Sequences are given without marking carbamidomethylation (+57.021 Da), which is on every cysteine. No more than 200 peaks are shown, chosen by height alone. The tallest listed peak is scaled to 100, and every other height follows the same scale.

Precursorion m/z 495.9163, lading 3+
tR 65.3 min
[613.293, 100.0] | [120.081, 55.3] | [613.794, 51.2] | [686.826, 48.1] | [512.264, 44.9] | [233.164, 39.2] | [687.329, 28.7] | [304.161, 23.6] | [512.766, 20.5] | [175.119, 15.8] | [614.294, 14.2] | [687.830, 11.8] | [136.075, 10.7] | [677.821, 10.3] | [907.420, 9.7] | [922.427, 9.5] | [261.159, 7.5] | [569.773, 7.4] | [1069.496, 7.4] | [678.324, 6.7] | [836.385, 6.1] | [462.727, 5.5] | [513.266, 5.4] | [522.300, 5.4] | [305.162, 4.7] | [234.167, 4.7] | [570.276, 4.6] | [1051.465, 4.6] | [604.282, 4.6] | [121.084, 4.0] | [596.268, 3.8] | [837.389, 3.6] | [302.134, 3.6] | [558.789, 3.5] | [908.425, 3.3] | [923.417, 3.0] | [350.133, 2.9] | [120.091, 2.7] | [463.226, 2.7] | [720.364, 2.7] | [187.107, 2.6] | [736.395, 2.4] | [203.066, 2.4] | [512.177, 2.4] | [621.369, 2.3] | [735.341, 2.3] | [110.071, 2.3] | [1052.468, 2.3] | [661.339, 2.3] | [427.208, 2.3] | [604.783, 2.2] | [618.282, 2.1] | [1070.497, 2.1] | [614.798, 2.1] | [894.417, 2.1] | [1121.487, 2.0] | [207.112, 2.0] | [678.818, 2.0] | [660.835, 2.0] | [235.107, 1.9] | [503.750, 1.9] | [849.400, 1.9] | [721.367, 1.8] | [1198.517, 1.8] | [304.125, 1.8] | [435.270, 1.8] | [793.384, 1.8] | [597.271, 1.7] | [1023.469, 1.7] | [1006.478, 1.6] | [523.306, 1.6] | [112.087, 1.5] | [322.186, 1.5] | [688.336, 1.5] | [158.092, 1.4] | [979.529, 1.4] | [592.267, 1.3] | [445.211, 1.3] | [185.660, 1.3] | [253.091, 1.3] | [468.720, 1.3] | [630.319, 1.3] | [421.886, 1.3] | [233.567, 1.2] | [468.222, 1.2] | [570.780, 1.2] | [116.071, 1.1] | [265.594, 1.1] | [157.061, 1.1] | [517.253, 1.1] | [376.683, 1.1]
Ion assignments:
175.119 → y1 +R
304.161 → y2 +E
596.268 → y4 +YE
376.683 → y5^2+ +R
427.208 → y6^2+ +T
462.727 → y7^2+ +A
512.264 → y8^2+ +V
569.773 → y9^2+ +D
613.293 → y10^2+ +S
686.826 → y11^2+ +F
261.159 → b2 +LF
158.092 → y1-NH3
735.341 → y5-NH3
836.385 → y6-NH3
907.420 → y7-NH3
1006.478 → y8-NH3
503.750 → y8-NH3^2+
604.282 → y10-H2O^2+
677.821 → y11-H2O^2+
445.211 → b4-H2O
233.164 → a2
203.066 → internal SD
207.112 → internal FS-CO
235.107 → internal FS
302.134 → internal SDV
350.133 → internal FSD
112.087 → imm. R-NH3
120.081 → imm. F
136.075 → imm. Y
121.084 → imm. F isotope
234.167 → a2 isotope
305.162 → y2 isotope
463.226 → y7^2+ isotope
512.766 → y8^2+ isotope
513.266 → y8^2+ 2nd isotope
570.276 → y9^2+ isotope
570.780 → y9^2+ 2nd isotope
597.271 → y4 isotope
604.783 → y10-H2O^2+ isotope
613.794 → y10^2+ isotope
614.294 → y10^2+ 2nd isotope
614.798 → y10^2+ 3rd isotope
678.324 → y11-H2O^2+ isotope
687.329 → y11^2+ isotope
687.830 → y11^2+ 2nd isotope
688.336 → y11^2+ 3rd isotope
837.389 → y6-NH3 isotope
908.425 → y7-NH3 isotope
Call: LFSDVATRYEER (confidence 99%)
Modified residues: none | Formula: C65H100N18O22 | Calculated monoisotopic mass: 1484.7260 Da | Matched intensity: 86% | Cleavages seen: 10 of 11 | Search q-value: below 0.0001 | Species: Bacillus atrophaeus | Order not shown by the fragments: Y9-E10

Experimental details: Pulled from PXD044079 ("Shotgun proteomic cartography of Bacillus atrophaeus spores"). Sample species: Bacillus atrophaeus ATCC 9372. Sample details: strain: ATCC 9372; material: spores; extract: SDS-PAGE single band, trypsin digest. Proteolytic enzyme: trypsin. Acquisition was done on Q Exactive HF.